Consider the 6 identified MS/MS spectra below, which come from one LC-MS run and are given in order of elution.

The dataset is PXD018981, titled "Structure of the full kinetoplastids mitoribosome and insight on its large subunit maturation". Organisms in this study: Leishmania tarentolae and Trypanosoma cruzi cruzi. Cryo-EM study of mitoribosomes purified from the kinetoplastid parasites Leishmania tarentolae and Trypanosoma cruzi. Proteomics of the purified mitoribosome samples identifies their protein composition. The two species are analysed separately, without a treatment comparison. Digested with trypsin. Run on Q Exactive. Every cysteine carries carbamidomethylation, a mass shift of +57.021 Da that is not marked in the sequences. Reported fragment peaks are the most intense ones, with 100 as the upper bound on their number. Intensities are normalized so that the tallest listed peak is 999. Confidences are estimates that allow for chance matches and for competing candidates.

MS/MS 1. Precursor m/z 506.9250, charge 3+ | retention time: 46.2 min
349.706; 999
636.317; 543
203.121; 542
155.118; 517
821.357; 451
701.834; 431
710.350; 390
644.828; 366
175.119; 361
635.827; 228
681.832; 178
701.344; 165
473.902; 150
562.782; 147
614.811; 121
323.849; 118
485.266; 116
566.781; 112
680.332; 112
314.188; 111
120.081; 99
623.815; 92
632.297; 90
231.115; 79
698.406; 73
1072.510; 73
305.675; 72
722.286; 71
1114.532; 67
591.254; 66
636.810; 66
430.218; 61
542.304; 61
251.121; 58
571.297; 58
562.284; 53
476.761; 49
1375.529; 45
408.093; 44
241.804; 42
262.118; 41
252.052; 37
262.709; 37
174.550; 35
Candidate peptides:
#1 VMFGDRDAPAQRR, very high
Elemental formula: C63H103N23O19S
Cleavages seen: 7 of 12
Order taken from the database: G4-D5, R6-D7, P9-R12
Assigned peaks: 175.119 [y_1] | 314.188 [y_5++] | 698.406 [y_6] | 349.706 [y_6++] | 485.266 [y_8++] | 571.297 [y_10++] | 644.828 [y_11++] | 430.218 [y_11+++] | 710.350 [y_12++] | 473.902 [y_12+++] | 231.115 [b_2] | 821.357 [b_7] | 305.675 [y_5-NH3++] | 476.761 [y_8-NH3++] | 562.284 [y_10-H2O++] | 562.782 [y_10-NH3++] | 635.827 [y_11-H2O++] | 636.317 [y_11-NH3++] | 701.344 [y_12-H2O++] | 701.834 [y_12-NH3++] | 203.121 [a_2] | 120.081 [Imm-F]

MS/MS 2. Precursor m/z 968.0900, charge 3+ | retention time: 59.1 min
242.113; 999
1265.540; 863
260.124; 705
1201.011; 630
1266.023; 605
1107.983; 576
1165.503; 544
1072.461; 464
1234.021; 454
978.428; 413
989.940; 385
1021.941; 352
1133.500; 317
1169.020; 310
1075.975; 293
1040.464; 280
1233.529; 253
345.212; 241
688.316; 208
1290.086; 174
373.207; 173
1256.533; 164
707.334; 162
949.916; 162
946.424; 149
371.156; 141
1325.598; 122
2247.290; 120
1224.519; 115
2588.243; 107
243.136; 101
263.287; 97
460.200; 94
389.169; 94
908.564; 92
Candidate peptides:
#1 TSAIEADATSGSGSTTM[Oxidation]EEEQRQQSER, high
Elemental formula: C111H184N36O53S
Cleavages seen: 10 of 26
Order taken from the database: T1-A3, S12-Q24, S25-R27
Assigned peaks: 949.916 [y_16++] | 978.428 [y_17++] | 1021.941 [y_18++] | 1072.461 [y_19++] | 1107.983 [y_20++] | 1165.503 [y_21++] | 1201.011 [y_22++] | 1265.540 [y_23++] | 260.124 [b_3] | 373.207 [b_4] | 688.316 [b_7] | 1256.533 [b_24++] | 946.424 [y_17-CH4SO++] | 989.940 [y_18-CH4SO++] | 1040.464 [y_19-CH4SO++] | 1133.500 [y_21-CH4SO++] | 1169.020 [y_22-CH4SO++] | 1233.529 [y_23-CH4SO++] | 242.113 [b_3-H2O] | 345.212 [a_4] | 243.136 [internal IE] | 1234.021 [y_23-CH4SO++ M+1]

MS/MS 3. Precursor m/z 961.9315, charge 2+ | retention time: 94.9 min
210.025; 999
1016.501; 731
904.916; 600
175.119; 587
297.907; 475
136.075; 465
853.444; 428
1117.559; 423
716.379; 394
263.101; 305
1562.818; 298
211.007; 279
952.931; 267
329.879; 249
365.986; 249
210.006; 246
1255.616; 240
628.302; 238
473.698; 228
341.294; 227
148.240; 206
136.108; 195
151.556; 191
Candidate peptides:
#1 DFYQDHTYHNQWIR, high
Elemental formula: C88H115N25O25
Cleavages seen: 6 of 13
Order taken from the database: D1-F2, Y3-H6, N10-I13
Assigned peaks: 175.119 [y_1] | 716.379 [y_5] | 853.444 [y_6] | 1016.501 [y_7] | 1117.559 [y_8] | 263.101 [b_2] | 952.931 [prec-H2O++] | 136.075 [Imm-Y]

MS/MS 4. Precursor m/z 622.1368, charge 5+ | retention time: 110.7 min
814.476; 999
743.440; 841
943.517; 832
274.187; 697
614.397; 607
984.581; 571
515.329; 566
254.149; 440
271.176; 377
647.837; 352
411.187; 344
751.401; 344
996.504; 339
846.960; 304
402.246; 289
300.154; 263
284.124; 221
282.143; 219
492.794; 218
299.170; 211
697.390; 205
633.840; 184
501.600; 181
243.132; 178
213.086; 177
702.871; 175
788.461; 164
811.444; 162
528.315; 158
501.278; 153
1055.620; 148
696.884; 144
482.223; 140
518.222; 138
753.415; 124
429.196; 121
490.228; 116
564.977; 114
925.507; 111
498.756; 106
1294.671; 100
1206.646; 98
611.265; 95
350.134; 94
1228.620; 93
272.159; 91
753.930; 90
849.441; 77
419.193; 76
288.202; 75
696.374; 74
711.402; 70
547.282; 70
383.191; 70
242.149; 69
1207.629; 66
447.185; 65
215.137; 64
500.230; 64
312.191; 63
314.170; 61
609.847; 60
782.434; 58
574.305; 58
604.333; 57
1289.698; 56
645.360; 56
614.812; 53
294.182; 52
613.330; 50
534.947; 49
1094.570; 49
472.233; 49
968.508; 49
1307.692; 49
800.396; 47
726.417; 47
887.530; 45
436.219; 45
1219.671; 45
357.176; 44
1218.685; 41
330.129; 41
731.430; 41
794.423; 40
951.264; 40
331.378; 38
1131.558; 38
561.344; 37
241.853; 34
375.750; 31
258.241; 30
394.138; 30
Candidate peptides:
#1 AAGVPVKHVCAGFPITPDAYAPVGTKLDVR, very high
Elemental formula: C141H224N38O39S
Cleavages seen: 16 of 29
Order taken from the database: A1-V4, P5-H8, V9-G12, T25-D28, V29-R30
Assigned peaks: 274.187 [y_2] | 731.430 [y_6] | 788.461 [y_7] | 887.530 [y_8] | 984.581 [y_9] | 492.794 [y_9++] | 1055.620 [y_10] | 528.315 [y_10++] | 1218.685 [y_11] | 609.847 [y_11++] | 1289.698 [y_12] | 645.360 [y_12++] | 702.871 [y_13++] | 751.401 [y_14++] | 501.278 [y_14+++] | 534.947 [y_15+++] | 299.170 [b_4] | 254.149 [b_8+++] | 574.305 [b_12++] | 1294.671 [b_13] | 647.837 [b_13++] | 696.374 [b_14++] | 794.423 [b_16-H2O++] | 271.176 [a_4] | 284.124 [internal PDA] | 294.182 [internal PIT-H2O] | 312.191 [internal PIT] | 350.134 [internal DAY] | 447.185 [internal PDAY] | 518.222 [internal PDAYA]
Likely co-fragmented peptide: EGIEAEVINLR [z=2] - 288.202 [y_2] | 300.154 [b_3] | 402.246 [y_3] | 429.196 [b_4] | 500.230 [b_5] | 515.329 [y_4] | 614.397 [y_5] | 743.440 [y_6] | 814.476 [y_7] | 943.517 [y_8]

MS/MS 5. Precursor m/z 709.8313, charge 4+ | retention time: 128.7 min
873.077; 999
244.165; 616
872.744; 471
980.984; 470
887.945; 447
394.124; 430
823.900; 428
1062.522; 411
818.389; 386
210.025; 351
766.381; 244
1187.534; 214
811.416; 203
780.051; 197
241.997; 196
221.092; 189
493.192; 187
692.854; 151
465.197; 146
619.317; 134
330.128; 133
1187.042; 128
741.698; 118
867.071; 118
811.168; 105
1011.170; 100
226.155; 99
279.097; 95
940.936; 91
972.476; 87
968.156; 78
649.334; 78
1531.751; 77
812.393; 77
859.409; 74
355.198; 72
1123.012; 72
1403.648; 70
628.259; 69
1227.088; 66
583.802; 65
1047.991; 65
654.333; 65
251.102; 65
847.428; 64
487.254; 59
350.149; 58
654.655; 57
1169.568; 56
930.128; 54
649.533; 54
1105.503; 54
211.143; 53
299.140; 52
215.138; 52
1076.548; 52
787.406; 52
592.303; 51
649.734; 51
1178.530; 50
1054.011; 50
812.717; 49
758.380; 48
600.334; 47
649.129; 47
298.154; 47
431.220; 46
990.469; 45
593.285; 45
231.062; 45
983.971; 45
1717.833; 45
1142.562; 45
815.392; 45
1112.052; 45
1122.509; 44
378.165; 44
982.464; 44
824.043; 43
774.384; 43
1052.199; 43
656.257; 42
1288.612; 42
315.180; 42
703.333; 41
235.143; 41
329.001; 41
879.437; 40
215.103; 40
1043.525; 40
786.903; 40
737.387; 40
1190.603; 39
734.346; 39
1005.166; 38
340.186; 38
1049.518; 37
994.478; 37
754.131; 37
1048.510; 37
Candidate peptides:
#1 GYYDDVYWKDFFAGSREHLNEPK, very high
Elemental formula: C132H178N32O39
Cleavages seen: 16 of 22
Order taken from the database: G1-Y2, G14-E17, N20-E21, P22-K23
Assigned peaks: 244.165 [y_2] | 487.254 [y_4] | 600.334 [y_5] | 737.387 [y_6] | 583.802 [y_10++] | 619.317 [y_11++] | 692.854 [y_12++] | 1531.751 [y_13] | 766.381 [y_13++] | 823.900 [y_14++] | 887.945 [y_15++] | 592.303 [y_15+++] | 980.984 [y_16++] | 654.333 [y_16+++] | 1062.522 [y_17++] | 1112.052 [y_18++] | 741.698 [y_18+++] | 1169.568 [y_19++] | 780.051 [y_19+++] | 1227.088 [y_20++] | 818.389 [y_20+++] | 872.744 [y_21+++] | 221.092 [b_2] | 226.155 [y_2-H2O] | 355.198 [y_3-H2O] | 815.392 [y_14-NH3++] | 879.437 [y_15-NH3++] | 972.476 [y_16-NH3++] | 1054.011 [y_17-NH3++] | 215.103 [internal DV] | 231.062 [internal DD] | 251.102 [internal YD-CO] | 279.097 [internal YD] | 315.180 [internal WK] | 330.128 [internal DDV] | 350.149 [internal YW] | 378.165 [internal DVY] | 394.124 [internal YDD] | 493.192 [internal YDDV] | 873.077 [y_21+++ M+1]

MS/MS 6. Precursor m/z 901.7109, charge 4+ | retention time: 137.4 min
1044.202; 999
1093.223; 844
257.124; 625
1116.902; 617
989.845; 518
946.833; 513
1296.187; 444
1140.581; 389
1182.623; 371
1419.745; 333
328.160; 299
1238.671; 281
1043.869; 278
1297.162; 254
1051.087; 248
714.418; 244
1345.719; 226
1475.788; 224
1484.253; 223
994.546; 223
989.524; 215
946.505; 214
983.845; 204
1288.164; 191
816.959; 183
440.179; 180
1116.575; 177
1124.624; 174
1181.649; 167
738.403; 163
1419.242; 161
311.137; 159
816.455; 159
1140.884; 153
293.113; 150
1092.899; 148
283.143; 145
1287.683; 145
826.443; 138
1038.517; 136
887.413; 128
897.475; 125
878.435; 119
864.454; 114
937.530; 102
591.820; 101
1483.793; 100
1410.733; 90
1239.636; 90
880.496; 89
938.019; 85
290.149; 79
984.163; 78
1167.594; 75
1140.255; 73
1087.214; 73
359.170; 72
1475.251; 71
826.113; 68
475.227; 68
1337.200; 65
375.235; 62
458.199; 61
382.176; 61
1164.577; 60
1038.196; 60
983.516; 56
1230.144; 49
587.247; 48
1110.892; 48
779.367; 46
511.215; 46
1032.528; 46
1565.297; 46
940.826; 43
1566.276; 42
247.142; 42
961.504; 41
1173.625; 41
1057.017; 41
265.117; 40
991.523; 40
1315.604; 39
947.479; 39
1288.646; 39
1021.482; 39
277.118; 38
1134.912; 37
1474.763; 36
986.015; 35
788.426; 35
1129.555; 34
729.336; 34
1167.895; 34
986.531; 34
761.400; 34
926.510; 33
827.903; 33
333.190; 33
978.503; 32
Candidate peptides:
#1 NAAAFYEFVDNNFLNNKRPPVPGGAWPLESLR, very high
Elemental formula: C166H243N45O46
Cleavages seen: 22 of 31
Order taken from the database: N1-A2, P19-V21, P22-G23, A25-W26, P27-E29, S30-R32
Assigned peaks: 375.235 [y_3] | 714.418 [y_6] | 1182.623 [y_11] | 591.820 [y_11++] | 1475.788 [y_14] | 738.403 [y_14++] | 816.455 [y_15++] | 880.496 [y_16++] | 937.530 [y_17++] | 994.546 [y_18++] | 1051.087 [y_19++] | 1124.624 [y_20++] | 1181.649 [y_21++] | 1238.671 [y_22++] | 826.113 [y_22+++] | 1296.187 [y_23++] | 864.454 [y_23+++] | 1345.719 [y_24++] | 897.475 [y_24+++] | 1419.242 [y_25++] | 946.505 [y_25+++] | 1483.793 [y_26++] | 989.524 [y_26+++] | 1565.297 [y_27++] | 1043.869 [y_27+++] | 1092.899 [y_28+++] | 1116.575 [y_29+++] | 1140.255 [y_30+++] | 257.124 [b_3] | 328.160 [b_4] | 475.227 [b_5] | 1288.646 [b_23++] | 878.435 [b_24+++] | 986.015 [y_18-NH3++] | 1230.144 [y_22-NH3++] | 1287.683 [y_23-NH3++] | 1337.200 [y_24-NH3++] | 1410.733 [y_25-NH3++] | 1474.763 [y_26-H2O++] | 1475.251 [y_26-NH3++] | 311.137 [b_4-NH3] | 458.199 [b_5-NH3] | 265.117 [internal YE-CO] | 277.118 [internal EF] | 283.143 [internal PGGA] | 290.149 [internal AAF] | 293.113 [internal YE] | 382.176 [internal AFY] | 440.179 [internal FYE] | 587.247 [internal FYEF] | 816.959 [y_15++ M+1] | 826.443 [y_22+++ M+1] | 946.833 [y_25+++ M+1] | 1044.202 [y_27+++ M+1] | 1116.902 [y_29+++ M+1] | 1419.745 [y_25++ M+1]